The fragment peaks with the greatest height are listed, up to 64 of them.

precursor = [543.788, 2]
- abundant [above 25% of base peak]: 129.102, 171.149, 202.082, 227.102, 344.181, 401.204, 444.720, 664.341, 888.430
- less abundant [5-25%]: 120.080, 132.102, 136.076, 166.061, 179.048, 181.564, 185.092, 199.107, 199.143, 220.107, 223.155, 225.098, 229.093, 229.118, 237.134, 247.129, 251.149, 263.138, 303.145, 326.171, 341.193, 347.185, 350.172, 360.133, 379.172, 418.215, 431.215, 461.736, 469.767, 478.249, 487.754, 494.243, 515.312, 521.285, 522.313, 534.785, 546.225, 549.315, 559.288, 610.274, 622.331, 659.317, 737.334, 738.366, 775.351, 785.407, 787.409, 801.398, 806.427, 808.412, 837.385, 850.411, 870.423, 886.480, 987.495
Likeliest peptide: VVSHDRNFL - secure
Modifications: none
Cleavages seen: 7 of 8
Source protein: ATP-binding cassette sub-family F member 3 (ABCF3, Q9NUQ8)
Protein positions: 379-387
Protein's organism: Homo sapiens
Order not shown by the fragments: R6-N7
Assignments: y7 888.430; a2 171.149; y5 664.341; y7 2+ 444.720; y6 2+ 401.204; y6 801.398; b2 199.143; imm F 120.080; y4 549.315; y8 987.495; precursor-H2O 2+ 534.785; y7-H2O 870.423; b8 2+ 478.249; b7 808.412; y1 132.102

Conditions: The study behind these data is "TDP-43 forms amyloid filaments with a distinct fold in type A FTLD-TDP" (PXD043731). Derived from Homo sapiens. Protease used: chymotrypsin. Which instrument and fragmentation? Orbitrap Eclipse and HCD.